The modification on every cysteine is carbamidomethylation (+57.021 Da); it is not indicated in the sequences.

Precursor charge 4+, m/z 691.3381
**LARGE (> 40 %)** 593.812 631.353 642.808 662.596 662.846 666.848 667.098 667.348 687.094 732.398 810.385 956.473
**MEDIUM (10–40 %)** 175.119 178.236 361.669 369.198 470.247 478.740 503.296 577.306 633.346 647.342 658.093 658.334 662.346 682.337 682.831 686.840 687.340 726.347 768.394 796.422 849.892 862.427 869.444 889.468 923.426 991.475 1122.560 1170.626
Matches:
- EKDRQS[+79.9663]PLHGNHITISHTQAIGSR, 0.85
Mods: phosphorylation on S6
Chemical formula: C112H185N40O40P
Backbone bonds with an ion: 8 of 23
Source protein: Glucocorticoid-induced transcript 1 protein (Glcci1, Q8K3I9)
Position in protein: 243-266
Taxon: Mus musculus
Peak assignments:
- y1, 175.119
- y9++, 478.740
- y5, 503.296
- y11-NH3++, 577.306
- y6, 631.353
- y12-H2O++, 633.346
- p-H3PO4++++, 666.848
- p-H3PO4++++ iso1, 667.098
- p-H3PO4++++ iso2, 667.348
- p-H2O++++, 686.840
- p-NH3++++, 687.094
- p-NH3++++ iso1, 687.340
- b6-H3PO4, 726.347
- y7, 732.398
- y15++, 796.422
- y8, 869.444
- y9, 956.473
- y11, 1170.626

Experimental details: This sample is of Mus musculus origin. Recorded for this sample: strain: C57; material: sensorimotor cortex homogenate; treatment: alpha-synuclein preformed fibrils; time: 3 months post-injection; extract: phosphopeptide enrichment (PolyMAC). Digested with trypsin. The measurements used Orbitrap Fusion Lumos as the mass spectrometer and HCD for fragmentation.